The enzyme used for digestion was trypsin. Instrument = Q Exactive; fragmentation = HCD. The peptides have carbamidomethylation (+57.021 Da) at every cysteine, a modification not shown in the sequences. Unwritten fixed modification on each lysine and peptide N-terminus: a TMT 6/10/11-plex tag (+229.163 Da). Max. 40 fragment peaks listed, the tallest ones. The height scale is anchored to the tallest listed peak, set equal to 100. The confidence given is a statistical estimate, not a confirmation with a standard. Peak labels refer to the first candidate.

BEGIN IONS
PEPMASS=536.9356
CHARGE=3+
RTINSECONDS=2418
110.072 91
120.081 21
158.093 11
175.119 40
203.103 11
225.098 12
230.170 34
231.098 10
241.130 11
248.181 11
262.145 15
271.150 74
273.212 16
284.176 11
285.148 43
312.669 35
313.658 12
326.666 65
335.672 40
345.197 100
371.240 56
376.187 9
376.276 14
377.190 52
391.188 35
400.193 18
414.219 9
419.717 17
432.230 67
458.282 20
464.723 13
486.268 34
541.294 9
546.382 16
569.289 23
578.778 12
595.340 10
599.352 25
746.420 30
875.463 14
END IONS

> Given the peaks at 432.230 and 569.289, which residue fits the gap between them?
Gap of 137.059 observed, consistent with residue mass 137.059 for histidine (H).

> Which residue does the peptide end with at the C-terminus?
R, arginine.

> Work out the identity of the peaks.
- 175.119: y1
- 345.197: b1
- 432.230: b2
- 569.289: b3
- 285.148: b3++
- 335.672: b4++
- 400.193: b5++
- 158.093: y1-NH3
- 371.240: y3-CH4SO
- 486.268: y4-CH4SO
- 599.352: y5-CH4SO
- 746.420: y6-CH4SO
- 875.463: y7-CH4SO
- 414.219: b2-H2O
- 326.666: b4-H2O++
- 391.188: b5-H2O++
- 464.723: b6-H2O++
- 578.778: b8-H2O++
- 541.294: a3
- 203.103: internal TE-CO
- 225.098: internal SH
- 231.098: internal TE
- 376.187: internal FLD
- 110.072: imm(H)
- 120.081: imm(F)
- 230.170: whole tag

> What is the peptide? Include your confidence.
N(+0.98)SHTEFLDIM(+15.99)R - 99%

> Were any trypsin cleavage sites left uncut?
It has none.

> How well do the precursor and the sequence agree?
Expected m/z 536.9345; deviation +2.1 ppm.

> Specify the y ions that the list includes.
y1.

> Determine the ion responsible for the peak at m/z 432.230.
m/z 432.230 is assigned as b2, that is, the first 2 residues (NS), charge 1+.